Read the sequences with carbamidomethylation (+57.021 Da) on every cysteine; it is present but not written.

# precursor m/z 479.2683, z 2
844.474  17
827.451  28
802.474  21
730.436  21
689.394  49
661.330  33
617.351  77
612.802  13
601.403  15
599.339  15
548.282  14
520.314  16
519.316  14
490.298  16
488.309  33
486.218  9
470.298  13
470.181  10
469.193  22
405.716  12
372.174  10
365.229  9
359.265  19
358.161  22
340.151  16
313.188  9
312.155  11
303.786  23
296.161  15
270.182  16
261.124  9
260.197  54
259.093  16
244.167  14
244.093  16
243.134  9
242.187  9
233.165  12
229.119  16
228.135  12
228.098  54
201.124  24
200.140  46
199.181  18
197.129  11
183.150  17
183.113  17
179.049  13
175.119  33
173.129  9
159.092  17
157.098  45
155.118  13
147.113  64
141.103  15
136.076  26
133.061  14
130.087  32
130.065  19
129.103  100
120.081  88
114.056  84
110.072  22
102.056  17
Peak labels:
147.113,y1 +K
260.197,y2 +L
359.265,y3 +V
488.309,y4 +E
617.351,y5 +E
730.436,y6 +I
844.474,y7 +N
114.056,b1 +[Acetyl]-A
228.098,b2 +N
129.103,y1-H2O
130.087,y1-NH3
242.187,y2-H2O
470.298,y4-H2O
599.339,y5-H2O
827.451,y7-NH3
313.188,a3
340.151,internal-EEV-H2O
358.161,internal-EEV
372.174,internal-IEE
486.218,internal-NIEE
102.056,imm(E)
Call: [Acetyl]-ANIEEVLK
Certainty: firm, 99%
Lower-ranked matches: none found
PTMs: acetylation on the N-terminus
Formula: C42H72N10O15
Matched intensity: 45%
Cleavages seen: 7 of 7

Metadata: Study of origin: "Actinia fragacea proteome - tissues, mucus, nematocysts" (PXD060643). Taxon: Actinia fragacea. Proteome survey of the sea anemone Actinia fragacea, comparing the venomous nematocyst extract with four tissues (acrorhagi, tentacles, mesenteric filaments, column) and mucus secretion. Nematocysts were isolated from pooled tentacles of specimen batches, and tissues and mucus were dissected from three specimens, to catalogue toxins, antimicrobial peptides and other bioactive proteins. Sample conditions: extract: SDT buffer protein extract, trypsin digest. For digestion, trypsin was used. The instrument was Q Exactive HF, and the fragmentation method was HCD.